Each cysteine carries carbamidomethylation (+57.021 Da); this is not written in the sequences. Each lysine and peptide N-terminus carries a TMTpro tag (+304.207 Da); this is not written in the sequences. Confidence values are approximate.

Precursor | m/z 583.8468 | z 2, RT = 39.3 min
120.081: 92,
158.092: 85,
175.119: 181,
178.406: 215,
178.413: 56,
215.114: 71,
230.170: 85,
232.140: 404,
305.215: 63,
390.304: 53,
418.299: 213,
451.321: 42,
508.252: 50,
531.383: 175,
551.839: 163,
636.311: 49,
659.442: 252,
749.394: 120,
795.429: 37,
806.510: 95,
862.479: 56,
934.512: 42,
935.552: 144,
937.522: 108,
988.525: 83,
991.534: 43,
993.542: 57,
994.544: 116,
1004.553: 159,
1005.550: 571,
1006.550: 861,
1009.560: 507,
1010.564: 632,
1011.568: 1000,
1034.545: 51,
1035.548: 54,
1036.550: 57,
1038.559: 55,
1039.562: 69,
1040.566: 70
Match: LLQFEGR, probability 99%
Elemental formula: C47[13C]7H88N12[15N]2O14; Theoretical neutral mass: 1165.6780 Da; Explained intensity: 28%; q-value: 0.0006; Protein match: Cyclin-dependent kinase 16 (CDK16, Q00536); Position in protein: 426-432; Protein's organism: Homo sapiens; Observed mass: 1165.679 Da; Residues whose order the peaks leave open: none
Peak identities:
m/z 120.081: imm(F)
m/z 158.092: y1-NH3
m/z 175.119: y1
m/z 215.114: y2-NH3
m/z 232.140: y2
m/z 305.215: whole tag
m/z 390.304: a1
m/z 418.299: b1
m/z 508.252: y4
m/z 531.383: b2
m/z 636.311: y5
m/z 659.442: b3
m/z 749.394: y6
m/z 806.510: b4
m/z 935.552: b5

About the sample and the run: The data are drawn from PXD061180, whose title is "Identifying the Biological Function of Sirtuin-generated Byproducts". Sample species: Homo sapiens. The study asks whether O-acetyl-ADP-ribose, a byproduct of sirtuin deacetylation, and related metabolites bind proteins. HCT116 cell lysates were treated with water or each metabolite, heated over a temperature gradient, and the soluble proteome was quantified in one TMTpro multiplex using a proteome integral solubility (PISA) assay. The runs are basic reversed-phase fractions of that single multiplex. The sample: strain: HCT116; material: cell lysate; extract: soluble fraction after 48-58 °C heat gradient; multiplexed treatments: water control, O-acetyl-ADP-ribose, ADP-ribose, nicotinamide, NAD, AMP (1 mM each). Proteins were subjected to digestion with trypsin. Tandem mass spectra were obtained on Orbitrap Fusion Lumos by means of HCD fragmentation.